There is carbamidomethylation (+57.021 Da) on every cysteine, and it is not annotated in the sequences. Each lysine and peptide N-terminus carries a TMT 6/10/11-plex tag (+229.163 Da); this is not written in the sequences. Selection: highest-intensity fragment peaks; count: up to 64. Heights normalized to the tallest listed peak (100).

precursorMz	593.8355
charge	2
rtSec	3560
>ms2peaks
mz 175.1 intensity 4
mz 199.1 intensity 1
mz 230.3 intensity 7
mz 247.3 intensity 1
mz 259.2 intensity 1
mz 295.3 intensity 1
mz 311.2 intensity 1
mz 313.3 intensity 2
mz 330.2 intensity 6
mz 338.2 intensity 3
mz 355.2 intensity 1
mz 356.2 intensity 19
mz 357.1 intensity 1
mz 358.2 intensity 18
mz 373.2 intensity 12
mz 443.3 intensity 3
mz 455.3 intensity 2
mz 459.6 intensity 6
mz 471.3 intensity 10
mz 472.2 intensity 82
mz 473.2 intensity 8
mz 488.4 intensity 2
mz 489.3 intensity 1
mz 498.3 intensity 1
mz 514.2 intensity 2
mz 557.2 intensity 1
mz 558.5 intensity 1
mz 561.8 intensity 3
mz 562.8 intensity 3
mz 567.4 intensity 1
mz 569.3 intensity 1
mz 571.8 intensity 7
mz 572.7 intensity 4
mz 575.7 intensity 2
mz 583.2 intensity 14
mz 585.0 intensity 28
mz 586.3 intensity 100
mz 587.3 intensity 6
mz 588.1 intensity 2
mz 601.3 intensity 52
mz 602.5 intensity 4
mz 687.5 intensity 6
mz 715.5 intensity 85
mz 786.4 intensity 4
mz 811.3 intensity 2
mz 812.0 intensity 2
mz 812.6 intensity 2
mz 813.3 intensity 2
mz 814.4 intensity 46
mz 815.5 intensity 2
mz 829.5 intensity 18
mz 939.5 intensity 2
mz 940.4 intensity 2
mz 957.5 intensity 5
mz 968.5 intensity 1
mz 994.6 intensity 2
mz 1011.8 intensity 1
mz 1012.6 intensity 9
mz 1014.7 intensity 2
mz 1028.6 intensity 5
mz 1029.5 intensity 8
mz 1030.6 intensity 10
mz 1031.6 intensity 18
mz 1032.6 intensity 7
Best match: QIDEVPTR
ID confidence: almost certain, 99%
Precursor mass error: +0.7 ppm
Intensity explained: 79%
Bond coverage: 6 of 7
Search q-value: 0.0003
Species: Paratrimastix pyriformis
Precursor neutral mass: 1185.656 Da
Stretches of unproven order: P6-T7
Identified fragments: y1 175.1, y3 373.2, y4 472.2, y5 601.3, y7 829.5, b1 358.2, b2 471.3, b3 586.3, b4 715.5, b5 814.4, b7 1012.6, y3-NH3 356.2, y4-NH3 455.3, a1 330.2, a2 443.3, a4 687.5, a5 786.4, precursor-H2O++ 585.0, y3-NH3 13C 357.1, y4 13C 473.2, b3 13C 587.3, y5 13C 602.5, b5 13C 815.5

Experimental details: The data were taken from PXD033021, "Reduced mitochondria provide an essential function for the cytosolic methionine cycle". The sample was taken from Paratrimastix pyriformis. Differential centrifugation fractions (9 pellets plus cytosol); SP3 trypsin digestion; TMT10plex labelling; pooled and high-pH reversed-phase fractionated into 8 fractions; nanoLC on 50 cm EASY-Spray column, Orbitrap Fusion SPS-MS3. For digestion, trypsin was used. Spectra from Orbitrap Fusion, fragmentation method CID. MS2 resolution: low (0.5 m/z tolerance).